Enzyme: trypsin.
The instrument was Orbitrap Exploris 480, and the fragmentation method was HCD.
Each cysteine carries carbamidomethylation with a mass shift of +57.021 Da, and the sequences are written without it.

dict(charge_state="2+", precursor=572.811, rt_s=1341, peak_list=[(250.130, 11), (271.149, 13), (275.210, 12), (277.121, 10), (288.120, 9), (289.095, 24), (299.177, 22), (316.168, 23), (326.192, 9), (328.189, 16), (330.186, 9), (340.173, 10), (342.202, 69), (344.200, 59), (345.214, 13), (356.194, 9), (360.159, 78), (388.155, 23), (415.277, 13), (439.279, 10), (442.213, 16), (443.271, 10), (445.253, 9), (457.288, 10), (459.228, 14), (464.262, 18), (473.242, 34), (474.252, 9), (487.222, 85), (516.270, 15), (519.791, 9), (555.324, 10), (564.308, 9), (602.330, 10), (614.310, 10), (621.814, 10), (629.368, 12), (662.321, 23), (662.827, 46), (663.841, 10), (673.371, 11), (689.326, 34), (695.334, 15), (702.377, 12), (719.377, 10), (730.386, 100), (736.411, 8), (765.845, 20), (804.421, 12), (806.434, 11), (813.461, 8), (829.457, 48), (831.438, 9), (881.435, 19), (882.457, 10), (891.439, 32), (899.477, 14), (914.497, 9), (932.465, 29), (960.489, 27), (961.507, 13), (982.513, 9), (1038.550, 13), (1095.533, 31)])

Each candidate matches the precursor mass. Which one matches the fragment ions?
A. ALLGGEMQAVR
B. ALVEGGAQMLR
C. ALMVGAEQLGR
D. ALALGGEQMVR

Best fit: C

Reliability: confident
Explained peaks: b3 316.168, p-NH3++ 564.308, y5 602.330, y6 673.371, y7 730.386, y8 829.457, y9 960.489